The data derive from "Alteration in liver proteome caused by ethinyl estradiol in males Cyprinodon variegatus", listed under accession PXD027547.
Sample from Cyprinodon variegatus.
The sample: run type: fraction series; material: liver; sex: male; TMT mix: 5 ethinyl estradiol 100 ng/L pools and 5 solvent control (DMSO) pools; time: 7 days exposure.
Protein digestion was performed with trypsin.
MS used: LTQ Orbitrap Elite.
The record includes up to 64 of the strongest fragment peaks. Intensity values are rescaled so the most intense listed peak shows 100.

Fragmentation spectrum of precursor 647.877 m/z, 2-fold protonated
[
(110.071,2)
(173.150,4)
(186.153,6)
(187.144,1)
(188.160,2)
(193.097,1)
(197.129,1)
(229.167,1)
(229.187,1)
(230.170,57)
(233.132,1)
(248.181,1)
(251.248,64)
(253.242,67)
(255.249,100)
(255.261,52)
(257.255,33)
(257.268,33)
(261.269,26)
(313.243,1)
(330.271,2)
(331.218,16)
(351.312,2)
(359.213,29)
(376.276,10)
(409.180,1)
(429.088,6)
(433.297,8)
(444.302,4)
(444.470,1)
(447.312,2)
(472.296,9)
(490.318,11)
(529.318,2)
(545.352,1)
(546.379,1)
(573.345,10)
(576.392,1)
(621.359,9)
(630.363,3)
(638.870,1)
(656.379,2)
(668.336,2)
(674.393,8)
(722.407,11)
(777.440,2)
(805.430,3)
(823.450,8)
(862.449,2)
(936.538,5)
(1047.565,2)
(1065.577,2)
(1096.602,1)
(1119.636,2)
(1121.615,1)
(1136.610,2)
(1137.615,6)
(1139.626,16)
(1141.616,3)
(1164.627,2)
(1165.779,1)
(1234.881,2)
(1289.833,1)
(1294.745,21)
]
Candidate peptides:
* [+229.1629]-EITTMGGK[+229.1629], 0.99
Modified residues: a TMT 6/10/11-plex tag on the N-terminus and a TMT 6/10/11-plex tag on K8; Molecular formula: C50[13C]8H101N11[15N]2O17S; Calculated mass: 1293.7368 Da; Bond coverage: 7 of 7; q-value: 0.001; Protein match: Fatty acid-binding protein, liver-type (A0A3Q2GN34); Residues: 70-77; Specificity: one end was not made by the enzyme; Stretches of unproven order: none
Assignments: 230.170 is intact tag; 359.213 is b1; 1294.745 is parent; 331.218 is a1; 722.407 is y5; 490.318 is y3; 376.276 is y1; 573.345 is b3; 621.359 is y4; 472.296 is b2; 674.393 is b4; 823.450 is y6; 433.297 is y2; 936.538 is y7; 444.302 is a2; 805.430 is b5; 656.379 is b4-H2O; 862.449 is b6; 777.440 is a5; 638.870 is parent-H2O^2; 545.352 is a3